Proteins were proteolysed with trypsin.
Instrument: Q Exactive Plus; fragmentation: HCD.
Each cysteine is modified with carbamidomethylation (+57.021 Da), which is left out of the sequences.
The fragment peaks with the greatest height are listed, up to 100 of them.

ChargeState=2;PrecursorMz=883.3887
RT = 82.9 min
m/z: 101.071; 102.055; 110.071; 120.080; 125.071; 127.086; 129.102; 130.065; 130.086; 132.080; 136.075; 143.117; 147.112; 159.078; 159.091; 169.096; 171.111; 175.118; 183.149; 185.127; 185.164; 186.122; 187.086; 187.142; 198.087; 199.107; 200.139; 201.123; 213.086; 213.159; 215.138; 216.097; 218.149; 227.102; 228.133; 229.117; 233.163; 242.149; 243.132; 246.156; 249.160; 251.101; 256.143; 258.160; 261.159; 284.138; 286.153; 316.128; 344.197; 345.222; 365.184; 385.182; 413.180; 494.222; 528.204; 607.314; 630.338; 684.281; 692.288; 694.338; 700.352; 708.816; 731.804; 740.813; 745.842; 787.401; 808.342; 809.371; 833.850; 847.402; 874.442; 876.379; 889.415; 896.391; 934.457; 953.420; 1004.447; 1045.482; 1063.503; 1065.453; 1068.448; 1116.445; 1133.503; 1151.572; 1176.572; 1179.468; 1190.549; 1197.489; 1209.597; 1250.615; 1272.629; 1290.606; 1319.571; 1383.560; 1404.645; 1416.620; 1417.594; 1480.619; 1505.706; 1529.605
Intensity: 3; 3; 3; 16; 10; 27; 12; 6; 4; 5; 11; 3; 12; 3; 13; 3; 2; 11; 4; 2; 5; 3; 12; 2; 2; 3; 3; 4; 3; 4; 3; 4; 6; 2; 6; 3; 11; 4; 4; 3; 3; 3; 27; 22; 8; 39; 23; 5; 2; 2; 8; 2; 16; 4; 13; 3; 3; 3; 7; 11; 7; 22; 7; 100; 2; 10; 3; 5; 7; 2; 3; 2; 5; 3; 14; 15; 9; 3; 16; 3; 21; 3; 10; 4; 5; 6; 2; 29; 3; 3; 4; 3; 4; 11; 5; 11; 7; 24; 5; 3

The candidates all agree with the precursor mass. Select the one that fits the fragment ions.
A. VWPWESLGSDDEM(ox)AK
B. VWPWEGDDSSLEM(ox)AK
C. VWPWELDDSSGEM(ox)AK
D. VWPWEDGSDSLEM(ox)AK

VWPWEDGSDSLEM(ox)AK, labeled D.

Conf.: very high, 99%
Identified fragments: 740.813 y13++ | 284.138 internal WP | 1197.489 y11 | 256.143 internal WP-CO | 1480.619 y13 | 286.153 b2 | 258.160 a2 | 708.816 y13-CH4SO++ | 1068.448 y10 | 413.180 internal PWE | 953.420 y9 | 159.091 immonium W | 528.204 internal PWED | 147.112 y1 | 129.102 y1-H2O | 1416.620 y13-CH4SO | 694.338 y6 | 1383.560 y12 | 1004.447 y10-CH4SO | 365.184 y3 | 692.288 y12++ | 833.850 y14++ | 731.804 y13-H2O++ | 1179.468 y11-H2O | 218.149 y2 | 316.128 internal WE | 809.371 y7 | 1319.571 y12-CH4SO | 494.222 y4 | 130.086 y1-NH3 | 243.132 internal LE | 201.123 y2-NH3 | 896.391 y8 | 607.314 y5 | 200.139 y2-H2O | 215.138 internal LE-CO | 102.055 immonium E